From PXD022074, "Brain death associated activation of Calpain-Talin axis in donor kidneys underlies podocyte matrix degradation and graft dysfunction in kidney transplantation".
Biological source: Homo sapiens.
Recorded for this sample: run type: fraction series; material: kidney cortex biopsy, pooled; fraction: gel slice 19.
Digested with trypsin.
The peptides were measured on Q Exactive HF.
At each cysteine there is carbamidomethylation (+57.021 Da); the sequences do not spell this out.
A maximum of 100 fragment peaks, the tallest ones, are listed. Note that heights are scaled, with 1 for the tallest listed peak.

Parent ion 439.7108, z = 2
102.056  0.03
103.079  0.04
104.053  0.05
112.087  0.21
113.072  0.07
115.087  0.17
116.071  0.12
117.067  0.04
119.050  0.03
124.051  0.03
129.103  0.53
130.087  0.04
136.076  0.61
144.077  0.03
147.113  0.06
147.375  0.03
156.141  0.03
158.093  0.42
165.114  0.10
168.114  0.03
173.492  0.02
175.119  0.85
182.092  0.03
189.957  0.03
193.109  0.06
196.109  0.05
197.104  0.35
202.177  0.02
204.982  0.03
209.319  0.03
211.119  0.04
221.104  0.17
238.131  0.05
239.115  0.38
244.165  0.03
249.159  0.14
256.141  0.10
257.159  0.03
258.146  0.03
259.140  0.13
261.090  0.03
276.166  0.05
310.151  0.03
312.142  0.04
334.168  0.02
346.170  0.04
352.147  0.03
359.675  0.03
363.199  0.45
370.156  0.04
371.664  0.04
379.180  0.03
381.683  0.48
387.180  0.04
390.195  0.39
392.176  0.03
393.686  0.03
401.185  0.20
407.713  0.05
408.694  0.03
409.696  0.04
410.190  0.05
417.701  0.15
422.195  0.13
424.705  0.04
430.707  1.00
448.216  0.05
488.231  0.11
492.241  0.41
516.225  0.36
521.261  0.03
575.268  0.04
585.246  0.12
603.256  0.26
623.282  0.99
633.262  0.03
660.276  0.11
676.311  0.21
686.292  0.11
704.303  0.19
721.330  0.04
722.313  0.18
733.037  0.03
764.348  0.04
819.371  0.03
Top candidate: [+42.0106]-GRMESTR [high, 90%]
Chemical formula: C33H59N13O13S
Calculated mass: 877.4076 Da
Precursor mass error: -0.6 ppm
Matched intensity: 63%
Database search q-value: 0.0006
From protein: Glutathione S-transferase A1 (GSTA1, P08263)
Protein positions: 14-20
Observed mass: 877.407 Da
Stretches of unproven order: none
Peak labels: 175.12 = y1, 276.17 = y2, 363.20 = y3, 492.24 = y4, 623.28 = y5, 312.14 = y5²⁺, 390.20 = y6²⁺, 256.14 = b2, 387.18 = b3, 516.23 = b4, 603.26 = b5, 704.30 = b6, 158.09 = y1-NH3, 259.14 = y2-NH3, 346.17 = y3-NH3, 381.68 = y6-NH3²⁺, 238.13 = b2-H2O, 239.12 = b2-NH3, 370.16 = b3-NH3, 585.25 = b5-H2O, 686.29 = b6-H2O, 488.23 = a4, 676.31 = a6, 430.71 = p-H2O²⁺, 261.09 = internal-ME, 102.06 = imm. E, 104.05 = imm. M, 112.09 = imm. R-NH3